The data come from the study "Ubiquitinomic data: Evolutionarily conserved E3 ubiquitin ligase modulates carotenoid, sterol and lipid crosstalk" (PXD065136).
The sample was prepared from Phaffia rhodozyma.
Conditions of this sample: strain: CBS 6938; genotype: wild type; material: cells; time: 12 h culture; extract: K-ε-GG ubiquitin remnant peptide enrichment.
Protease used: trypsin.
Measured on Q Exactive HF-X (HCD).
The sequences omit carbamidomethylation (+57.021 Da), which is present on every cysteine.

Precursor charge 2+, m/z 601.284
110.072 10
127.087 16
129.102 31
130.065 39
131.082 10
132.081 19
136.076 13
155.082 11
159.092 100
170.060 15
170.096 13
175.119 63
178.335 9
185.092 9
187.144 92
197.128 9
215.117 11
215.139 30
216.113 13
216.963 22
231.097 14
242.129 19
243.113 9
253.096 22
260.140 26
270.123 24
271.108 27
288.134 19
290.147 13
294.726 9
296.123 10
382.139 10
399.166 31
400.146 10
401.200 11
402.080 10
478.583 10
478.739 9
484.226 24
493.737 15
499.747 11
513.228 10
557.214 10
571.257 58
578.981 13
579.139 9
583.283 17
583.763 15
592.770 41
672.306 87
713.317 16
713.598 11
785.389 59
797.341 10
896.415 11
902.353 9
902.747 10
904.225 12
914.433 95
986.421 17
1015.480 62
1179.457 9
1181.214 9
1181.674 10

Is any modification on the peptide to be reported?
No.

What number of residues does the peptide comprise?
Length: 10 residues.

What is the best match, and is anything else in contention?
WTELTSGHDR
Estimated confidence: 99%

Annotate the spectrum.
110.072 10 Imm-H
127.087 16 none
129.102 31 none
130.065 39 none
131.082 10 none
132.081 19 none
136.076 13 none
155.082 11 none
159.092 100 Imm-W
170.060 15 none
170.096 13 none
175.119 63 y1
178.335 9 none
185.092 9 none
187.144 92 int. LT-CO
197.128 9 int. LT-H2O
215.117 11 none
215.139 30 int. LT
216.113 13 none
216.963 22 none
231.097 14 int. TE
242.129 19 none
243.113 9 none
253.096 22 none
260.140 26 a2
270.123 24 b2-H2O
271.108 27 none
288.134 19 b2
290.147 13 y2
294.726 9 none
296.123 10 none
382.139 10 none
399.166 31 b3-H2O
400.146 10 none
401.200 11 none
402.080 10 none
478.583 10 none
478.739 9 none
484.226 24 y4
493.737 15 none
499.747 11 none
513.228 10 none
557.214 10 none
571.257 58 y5
578.981 13 none
579.139 9 none
583.283 17 none
583.763 15 none
592.770 41 precursor-NH3^2
672.306 87 y6
713.317 16 none
713.598 11 none
785.389 59 y7
797.341 10 none
896.415 11 y8-H2O
902.353 9 none
902.747 10 none
904.225 12 none
914.433 95 y8
986.421 17 none
1015.480 62 y9
1179.457 9 none
1181.214 9 none
1181.674 10 none

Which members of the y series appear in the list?
y1, y2, y4, y5, y6, y7, y8 and y9.

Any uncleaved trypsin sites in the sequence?
None.